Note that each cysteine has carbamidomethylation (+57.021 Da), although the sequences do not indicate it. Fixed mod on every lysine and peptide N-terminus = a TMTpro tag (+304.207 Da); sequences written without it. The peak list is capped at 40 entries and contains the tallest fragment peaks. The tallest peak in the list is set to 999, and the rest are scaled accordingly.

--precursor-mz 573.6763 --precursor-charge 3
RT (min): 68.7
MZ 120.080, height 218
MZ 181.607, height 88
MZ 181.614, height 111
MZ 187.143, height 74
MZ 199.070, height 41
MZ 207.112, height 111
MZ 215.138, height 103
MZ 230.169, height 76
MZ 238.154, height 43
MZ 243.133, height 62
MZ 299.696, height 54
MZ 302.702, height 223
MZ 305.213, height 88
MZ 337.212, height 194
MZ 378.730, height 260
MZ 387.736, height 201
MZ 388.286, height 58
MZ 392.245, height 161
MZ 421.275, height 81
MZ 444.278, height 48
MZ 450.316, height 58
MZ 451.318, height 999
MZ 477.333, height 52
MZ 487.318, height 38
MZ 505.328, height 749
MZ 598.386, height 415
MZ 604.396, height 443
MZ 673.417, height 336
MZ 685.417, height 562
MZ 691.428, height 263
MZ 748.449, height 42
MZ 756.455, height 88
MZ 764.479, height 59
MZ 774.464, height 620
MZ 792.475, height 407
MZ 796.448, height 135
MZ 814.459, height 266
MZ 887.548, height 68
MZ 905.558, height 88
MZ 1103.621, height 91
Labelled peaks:
  451.318 y1 +K
  598.386 y2 +F
  299.696 y2^2
  685.417 y3 +S
  814.459 y4 +E
  392.245 b1 +S
  505.328 b2 +I
  604.396 b3 +V
  691.428 b4 +S
  792.475 b5 +T
  905.558 b6 +L
  796.448 y4-H2O
  487.318 b2-H2O
  673.417 b4-H2O
  774.464 b5-H2O
  887.548 b6-H2O
  1103.621 b8-H2O
  477.333 a2
  764.479 a5
  187.143 internal TL-CO
  215.138 internal TL
  243.133 internal LE
  120.080 imm F
  305.213 tag ion
Candidates:
* SIVSTLESFK [99%]
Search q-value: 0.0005; Source protein: Katanin p60 ATPase-containing subunit A-like 1 (KATNAL1, Q9BW62); Protein's organism: Homo sapiens; Observed mass: 1718.007 Da; Order taken from the database: none

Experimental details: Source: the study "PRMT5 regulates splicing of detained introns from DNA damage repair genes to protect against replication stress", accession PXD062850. Sample species: Homo sapiens. Urea lysis, reduction and alkylation, chloroform-methanol precipitation, LysC/trypsin digestion, TMT labelling, basic pH reversed-phase fractionation (96 concatenated to 24, 12 analysed), LC-MS/MS on Orbitrap Eclipse. Sample details: material: Merkel cell carcinoma cells. The sample was digested using trypsin. Mass spectrometer: Orbitrap Eclipse. Fragmentation method: HCD.